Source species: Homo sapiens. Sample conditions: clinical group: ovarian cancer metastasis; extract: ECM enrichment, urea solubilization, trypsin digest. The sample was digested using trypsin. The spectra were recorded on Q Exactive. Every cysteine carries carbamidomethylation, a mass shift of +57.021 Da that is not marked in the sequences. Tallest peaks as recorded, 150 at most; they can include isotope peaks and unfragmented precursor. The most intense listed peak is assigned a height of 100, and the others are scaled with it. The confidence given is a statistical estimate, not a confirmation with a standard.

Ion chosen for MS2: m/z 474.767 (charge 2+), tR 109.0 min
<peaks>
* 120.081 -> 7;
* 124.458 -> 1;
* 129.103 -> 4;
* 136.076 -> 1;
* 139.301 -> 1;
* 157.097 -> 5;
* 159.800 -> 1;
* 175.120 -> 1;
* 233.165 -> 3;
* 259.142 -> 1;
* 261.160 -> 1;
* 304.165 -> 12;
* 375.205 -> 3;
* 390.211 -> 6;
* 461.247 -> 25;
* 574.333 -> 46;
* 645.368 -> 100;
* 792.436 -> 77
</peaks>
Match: (+43.01)-LFALANTR
How sure: 85%
Close rivals: none of these 15%
PTMs: carbamylation on the N-terminus
Formula: C42H69N13O12
Calculated mass: 947.5189 Da
Share of listed intensity explained: 98%
Cleavages seen: 6 of 7
Protein: Leiomodin-1 (LMOD1, P29536)
Residues the ladder does not order: N6-T7
Fragment annotation:
120.081 immonium F
129.103 a1
157.097 b1
175.120 y1
259.142 y2-NH3
304.165 b2
375.205 b3
390.211 y3
461.247 y4
574.333 y5
645.368 y6
792.436 y7